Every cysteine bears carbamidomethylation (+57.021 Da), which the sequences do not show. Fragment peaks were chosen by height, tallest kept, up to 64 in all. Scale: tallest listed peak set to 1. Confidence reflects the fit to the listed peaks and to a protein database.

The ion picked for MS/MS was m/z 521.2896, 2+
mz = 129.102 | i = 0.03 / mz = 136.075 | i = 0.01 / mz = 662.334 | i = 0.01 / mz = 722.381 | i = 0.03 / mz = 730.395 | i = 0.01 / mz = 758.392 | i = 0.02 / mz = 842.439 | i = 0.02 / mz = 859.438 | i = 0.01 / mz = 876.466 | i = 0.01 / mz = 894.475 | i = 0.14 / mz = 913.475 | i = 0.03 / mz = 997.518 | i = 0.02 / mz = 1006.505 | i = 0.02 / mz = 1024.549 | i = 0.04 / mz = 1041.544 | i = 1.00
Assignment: KAFNKFSSL
Probability: 0.90
Chemical formula: C49H76N12O13 | Bond coverage: 2 of 8 | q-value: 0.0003 | Protein match: Zinc finger protein 678 (ZNF678, Q5SXM1) | Position in protein: 384-392 | Stretches of unproven order: F3-L9
Annotated peaks: 913.475 y8 | 842.439 y7

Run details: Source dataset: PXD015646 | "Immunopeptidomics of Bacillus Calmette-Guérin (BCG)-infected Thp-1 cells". Recorded for this sample: organism: Homo sapiens infected with Mycobacterium bovis BCG; strain: THP-1; material: macrophage-like cells (PMA-differentiated); treatment: infection with BCG-GFP; extract: HLA class I-bound peptides (W6/32 immunoprecipitation); fraction: pooled odd HPLC fractions. There was no protease digestion in this experiment. Instrument | Orbitrap Fusion Lumos.